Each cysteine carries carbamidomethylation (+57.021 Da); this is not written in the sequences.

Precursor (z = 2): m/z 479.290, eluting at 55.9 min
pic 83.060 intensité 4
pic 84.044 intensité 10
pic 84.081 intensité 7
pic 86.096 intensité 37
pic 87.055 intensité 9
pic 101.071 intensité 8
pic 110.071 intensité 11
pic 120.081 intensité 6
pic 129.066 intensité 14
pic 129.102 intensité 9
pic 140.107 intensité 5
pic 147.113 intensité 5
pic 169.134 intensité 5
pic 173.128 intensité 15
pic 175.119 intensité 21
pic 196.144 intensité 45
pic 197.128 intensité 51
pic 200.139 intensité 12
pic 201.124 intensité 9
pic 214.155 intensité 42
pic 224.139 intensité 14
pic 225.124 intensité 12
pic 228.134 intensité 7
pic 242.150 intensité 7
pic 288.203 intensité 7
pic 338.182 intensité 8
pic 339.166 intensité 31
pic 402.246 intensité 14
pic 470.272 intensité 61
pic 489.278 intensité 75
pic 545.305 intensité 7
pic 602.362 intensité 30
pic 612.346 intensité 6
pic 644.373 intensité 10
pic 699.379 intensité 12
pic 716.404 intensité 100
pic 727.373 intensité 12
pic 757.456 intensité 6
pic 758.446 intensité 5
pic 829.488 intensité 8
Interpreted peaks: 175.119 = y1 +R, 545.305 = y4 +EGK[Propionyl], 644.373 = y5 +V, 757.456 = y6 +I, 201.124 = b2 +SL, 173.128 = a2, 84.044 = immonium E-H2O, 86.096 = immonium L/I
Plausible peptides:
1. SLIVEGK[Propionyl]R	0.40
2. something unlisted	0.60

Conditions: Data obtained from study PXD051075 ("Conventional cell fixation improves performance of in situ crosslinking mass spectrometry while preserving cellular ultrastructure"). Species in the dataset: Escherichia coli and Homo sapiens. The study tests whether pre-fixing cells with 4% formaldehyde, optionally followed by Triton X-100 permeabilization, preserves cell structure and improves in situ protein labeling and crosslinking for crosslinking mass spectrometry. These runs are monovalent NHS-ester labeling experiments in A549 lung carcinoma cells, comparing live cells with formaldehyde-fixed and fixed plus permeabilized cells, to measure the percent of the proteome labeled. Sample details: strain: A549; material: cells; treatment: no fixation; dose: 1 mM labeling reagent; time: 30 min labeling; medium: Ham's F-12K with 10% FBS. The proteins underwent trypsin digestion. Tandem mass spectra were obtained on Orbitrap Eclipse by means of HCD fragmentation.